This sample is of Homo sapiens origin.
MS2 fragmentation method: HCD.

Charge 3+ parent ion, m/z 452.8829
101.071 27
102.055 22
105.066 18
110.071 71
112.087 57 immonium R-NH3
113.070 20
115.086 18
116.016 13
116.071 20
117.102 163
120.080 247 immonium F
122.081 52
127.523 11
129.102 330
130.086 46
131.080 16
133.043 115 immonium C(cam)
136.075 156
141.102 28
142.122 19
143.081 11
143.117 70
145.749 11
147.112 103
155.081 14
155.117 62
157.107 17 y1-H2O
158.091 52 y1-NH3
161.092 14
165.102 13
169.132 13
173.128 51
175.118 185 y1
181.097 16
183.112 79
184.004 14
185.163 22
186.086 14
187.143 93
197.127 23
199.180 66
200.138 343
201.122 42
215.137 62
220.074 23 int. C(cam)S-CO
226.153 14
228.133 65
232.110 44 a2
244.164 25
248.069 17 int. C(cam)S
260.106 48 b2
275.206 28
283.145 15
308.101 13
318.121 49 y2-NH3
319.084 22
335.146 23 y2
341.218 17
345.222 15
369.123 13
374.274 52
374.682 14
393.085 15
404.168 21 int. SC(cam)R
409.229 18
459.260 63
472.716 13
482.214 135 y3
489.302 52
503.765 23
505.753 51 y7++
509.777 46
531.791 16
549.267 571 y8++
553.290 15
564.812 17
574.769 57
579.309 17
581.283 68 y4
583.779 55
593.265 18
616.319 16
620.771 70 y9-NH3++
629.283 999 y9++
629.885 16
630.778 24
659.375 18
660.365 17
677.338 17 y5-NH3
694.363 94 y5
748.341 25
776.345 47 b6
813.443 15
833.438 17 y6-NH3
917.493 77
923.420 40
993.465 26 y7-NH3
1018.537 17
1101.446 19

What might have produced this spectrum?
VC(cam)SC(cam)RLVFC(cam)R
Match probability: 0.99
Not ruled out: nothing close

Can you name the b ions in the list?
b2 and b6.

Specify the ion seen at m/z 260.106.
The peak at m/z 260.106 comes from b2, that is, the first 2 residues (VC), charge 1+.

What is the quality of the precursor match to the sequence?
The expected m/z is 452.8826, making the error +0.6 ppm.